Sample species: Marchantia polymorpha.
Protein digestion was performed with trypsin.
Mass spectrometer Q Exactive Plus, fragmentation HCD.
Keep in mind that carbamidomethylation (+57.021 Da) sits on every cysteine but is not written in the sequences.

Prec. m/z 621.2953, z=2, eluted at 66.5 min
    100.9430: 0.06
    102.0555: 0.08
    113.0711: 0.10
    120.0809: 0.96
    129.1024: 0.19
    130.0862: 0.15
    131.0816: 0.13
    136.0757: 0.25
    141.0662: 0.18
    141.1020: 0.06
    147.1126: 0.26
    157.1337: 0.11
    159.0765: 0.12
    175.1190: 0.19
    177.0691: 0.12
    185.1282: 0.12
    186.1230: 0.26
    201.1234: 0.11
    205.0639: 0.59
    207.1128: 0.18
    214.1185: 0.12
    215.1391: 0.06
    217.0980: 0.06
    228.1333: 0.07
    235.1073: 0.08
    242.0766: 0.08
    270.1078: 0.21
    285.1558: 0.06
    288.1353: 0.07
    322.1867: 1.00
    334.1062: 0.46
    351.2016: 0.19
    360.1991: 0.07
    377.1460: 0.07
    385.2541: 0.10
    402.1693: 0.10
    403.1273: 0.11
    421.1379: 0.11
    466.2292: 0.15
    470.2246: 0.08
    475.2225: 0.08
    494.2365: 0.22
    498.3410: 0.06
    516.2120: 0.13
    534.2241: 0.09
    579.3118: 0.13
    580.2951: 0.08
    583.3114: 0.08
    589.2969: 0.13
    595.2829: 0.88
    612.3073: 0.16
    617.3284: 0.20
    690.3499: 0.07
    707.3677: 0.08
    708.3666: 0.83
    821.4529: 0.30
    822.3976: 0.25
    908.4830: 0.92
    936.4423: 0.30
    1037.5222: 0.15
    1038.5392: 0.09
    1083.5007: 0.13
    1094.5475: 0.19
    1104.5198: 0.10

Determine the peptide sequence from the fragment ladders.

Given a precursor m/z of 621.2953 and a charge of 2+, the neutral mass equals 1240.576 Da.

y series, read from the C-terminus, starting from water plus a proton (19.018):
y1 175.1190: +156.1012 = R
y2 322.1867: +147.0677 = F
y4 494.2365: +172.0498 = a gap that may be D + G (this step gives no order)
y5 595.2829: +101.0464 = T
y6 708.3666: +113.0837 = L/I
y7 821.4529: +113.0863 = L/I
y8 908.4830: +87.0301 = S
y9 1037.5222: +129.0392 = E
y10 1094.5475: +57.0253 = G
The gap from the last y ion to the whole peptide (MH+) is 147.04, which corresponds to M(+15.99)

For the b series, read from the N-terminus and start from a proton (1.007):
b2 205.0639: +204.0566 = a gap that may be G + M(+15.99) (this step gives no order)
b3 334.1062: +129.0423 = E
b4 421.1379: +87.0317 = S
b5 534.2241: +113.0862 = L/I

What the steps support is M[Oxidation]GESLLT{172.0498}FR; they leave the rest open. Any L could be I.

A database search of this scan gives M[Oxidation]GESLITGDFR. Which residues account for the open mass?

172.0498: GD, 172.048 by calculation
The peptide's calculated mass is 1240.576 Da.

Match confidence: 0.99
Peak labels: 102.0555 = Imm-E, 120.0809 = Imm-F, 131.0816 = TG-CO internal, 141.0662 = b2-CH4SO+, 159.0765 = TG internal, 175.1190 = y1+, 177.0691 = a2+, 201.1234 = SL internal, 205.0639 = b2+, 215.1391 = IT internal, 270.1078 = b3-CH4SO+, 322.1867 = y2+, 334.1062 = b3+, 403.1273 = b4-H2O+, 421.1379 = b4+, 470.2246 = b5-CH4SO+, 494.2365 = y4+, 516.2120 = b5-H2O+, 534.2241 = b5+, 583.3114 = b6-CH4SO+, 589.2969 = p-CH4SO++, 595.2829 = y5+, 690.3499 = y6-H2O+, 708.3666 = y6+, 821.4529 = y7+, 908.4830 = y8+, 1037.5222 = y9+, 1094.5475 = y10+